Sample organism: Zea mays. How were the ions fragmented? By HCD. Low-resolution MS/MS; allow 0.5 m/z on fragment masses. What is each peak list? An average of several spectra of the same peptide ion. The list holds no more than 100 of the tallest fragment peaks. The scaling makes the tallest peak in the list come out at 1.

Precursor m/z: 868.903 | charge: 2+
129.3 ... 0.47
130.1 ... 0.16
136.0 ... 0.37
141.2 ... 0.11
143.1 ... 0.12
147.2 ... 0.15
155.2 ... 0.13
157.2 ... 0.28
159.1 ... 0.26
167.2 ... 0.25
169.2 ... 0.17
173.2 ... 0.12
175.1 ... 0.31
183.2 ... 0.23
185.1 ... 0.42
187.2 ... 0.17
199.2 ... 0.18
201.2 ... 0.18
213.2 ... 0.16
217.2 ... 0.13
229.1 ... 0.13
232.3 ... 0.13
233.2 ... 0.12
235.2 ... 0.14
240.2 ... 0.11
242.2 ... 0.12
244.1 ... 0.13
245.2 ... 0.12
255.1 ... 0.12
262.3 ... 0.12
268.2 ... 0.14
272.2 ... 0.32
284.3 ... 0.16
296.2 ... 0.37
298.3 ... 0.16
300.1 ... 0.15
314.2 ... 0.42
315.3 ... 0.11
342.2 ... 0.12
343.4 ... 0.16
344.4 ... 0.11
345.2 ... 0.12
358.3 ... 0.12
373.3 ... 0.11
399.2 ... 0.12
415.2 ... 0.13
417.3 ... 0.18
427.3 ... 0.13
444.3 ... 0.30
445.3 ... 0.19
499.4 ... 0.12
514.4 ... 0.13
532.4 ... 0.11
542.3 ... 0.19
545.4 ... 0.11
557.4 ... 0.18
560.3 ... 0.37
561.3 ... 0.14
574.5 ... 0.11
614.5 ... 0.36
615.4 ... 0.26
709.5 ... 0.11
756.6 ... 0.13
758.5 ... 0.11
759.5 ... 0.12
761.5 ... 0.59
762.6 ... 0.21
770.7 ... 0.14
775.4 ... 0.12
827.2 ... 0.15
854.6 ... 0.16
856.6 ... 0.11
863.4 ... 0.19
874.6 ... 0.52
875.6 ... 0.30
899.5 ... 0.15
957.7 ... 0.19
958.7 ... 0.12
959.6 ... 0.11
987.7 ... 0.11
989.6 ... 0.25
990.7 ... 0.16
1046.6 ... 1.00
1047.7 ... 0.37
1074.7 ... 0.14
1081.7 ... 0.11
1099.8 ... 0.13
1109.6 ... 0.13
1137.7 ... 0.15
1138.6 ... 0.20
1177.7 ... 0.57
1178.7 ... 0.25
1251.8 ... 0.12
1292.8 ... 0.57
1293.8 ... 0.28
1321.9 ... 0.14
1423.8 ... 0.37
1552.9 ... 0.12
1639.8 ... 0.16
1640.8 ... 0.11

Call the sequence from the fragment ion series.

The neutral mass is 1735.791 Da for the 2+ precursor at m/z 868.903.

From the C-terminus, the y series, with water plus one proton (19.018) as its origin:
y1 175.1: +156.1 = R
y2 272.2: +97.1 = P
y3 343.4: +71.2 = A
y4 444.3: +100.9 = T
y5 557.4: +113.1 = L/I
y6 614.5: +57.1 = G
y7 761.5: +147.0 = F
y8 874.6: +113.1 = L/I
y9 989.6: +115.0 = D
y10 1046.6: +57.0 = G
y11 1177.7: +131.1 = M
y12 1292.8: +115.1 = D
y13 1423.8: +131.0 = M
y14 1552.9: +129.1 = E
y15 1639.8: +86.9 = S
From the end of the y ladder to the whole peptide (MH+): 97.0 = P

Here is the b series, read from the N-terminus and starting from a proton (1.007):
b2 185.1: +184.1 = a gap (could be A + L/I, or P + S, in either order)
b3 314.2: +129.1 = E
b4 445.3: +131.1 = M
b5 560.3: +115.0 = D
b(n) 863.4: +303.1 = a gap (could be F + R, or M(+15.99) + R, in either order)

For the matched peptide, PSEMDMGDIFGLTAPR, the calculated mass is 1735.791 Da. The steps do not tell L from I, so the letters chosen there are not shown by the ladders.

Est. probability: 99%
Fragment annotation: 175.1 [y1]; 272.2 [y2]; 343.4 [y3]; 444.3 [y4]; 557.4 [y5]; 614.5 [y6]; 761.5 [y7]; 874.6 [y8]; 989.6 [y9]; 1046.6 [y10]; 1177.7 [y11]; 1292.8 [y12]; 1423.8 [y13]; 1552.9 [y14]; 1639.8 [y15]; 185.1 [b2]; 314.2 [b3]; 445.3 [b4]; 560.3 [b5]; 863.4 [b8]; 856.6 [y8-H2O]; 167.2 [b2-H2O]; 296.2 [b3-H2O]; 542.3 [b5-H2O]; 417.3 [a4]; 532.4 [a5]; 157.2 [a2 or y1-H2O]; 427.3 [y4-NH3 or b4-H2O]; 561.3 [b5 iso1]; 762.6 [y7 iso1]; 875.6 [y8 iso1]; 990.7 [y9 iso1]; 1047.7 [y10 iso1]; 1178.7 [y11 iso1]; 1293.8 [y12 iso1]; 1640.8 [y15 iso1]